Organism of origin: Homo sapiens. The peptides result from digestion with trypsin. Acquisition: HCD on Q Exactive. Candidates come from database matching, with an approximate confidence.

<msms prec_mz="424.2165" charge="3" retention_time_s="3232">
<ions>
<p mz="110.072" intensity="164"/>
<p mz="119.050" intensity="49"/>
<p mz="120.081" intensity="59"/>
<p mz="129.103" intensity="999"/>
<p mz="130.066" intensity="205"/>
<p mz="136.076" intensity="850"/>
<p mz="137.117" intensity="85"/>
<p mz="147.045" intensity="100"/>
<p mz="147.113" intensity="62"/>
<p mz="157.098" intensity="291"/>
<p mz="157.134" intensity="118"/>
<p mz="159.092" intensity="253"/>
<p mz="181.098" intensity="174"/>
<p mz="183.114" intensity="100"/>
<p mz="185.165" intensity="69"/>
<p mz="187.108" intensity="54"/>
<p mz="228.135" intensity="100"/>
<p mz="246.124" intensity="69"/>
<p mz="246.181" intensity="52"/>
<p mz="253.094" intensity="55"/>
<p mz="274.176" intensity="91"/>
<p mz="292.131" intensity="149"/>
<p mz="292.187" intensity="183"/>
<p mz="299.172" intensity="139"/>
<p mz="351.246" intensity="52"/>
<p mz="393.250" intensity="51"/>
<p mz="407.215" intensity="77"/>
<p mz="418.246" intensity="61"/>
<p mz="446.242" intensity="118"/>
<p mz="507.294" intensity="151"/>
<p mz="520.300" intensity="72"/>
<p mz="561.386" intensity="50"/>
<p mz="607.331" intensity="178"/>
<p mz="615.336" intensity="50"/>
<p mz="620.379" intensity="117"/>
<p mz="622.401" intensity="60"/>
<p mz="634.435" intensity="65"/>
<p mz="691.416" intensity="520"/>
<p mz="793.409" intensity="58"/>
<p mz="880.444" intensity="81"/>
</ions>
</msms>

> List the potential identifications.
YQVSWSLDHK[Label:13C(6)15N(2)]
Probability correct: 99%
Could also be: -

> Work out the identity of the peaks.
292.187 is y2 | 407.215 is y3 | 520.300 is y4 | 607.331 is y5 | 793.409 is y6 | 880.444 is y7 | 292.131 is b2 | 137.117 is y1-H2O | 274.176 is y2-H2O | 110.072 is imm(H) | 136.076 is imm(Y) | 159.092 is imm(W)

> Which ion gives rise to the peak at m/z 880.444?
m/z 880.444 represents y7, namely the last 7 residues (SWSLDHK), charge 1+.

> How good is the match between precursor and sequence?
That is an error of +3.4 ppm, since the calculated m/z is 424.2151.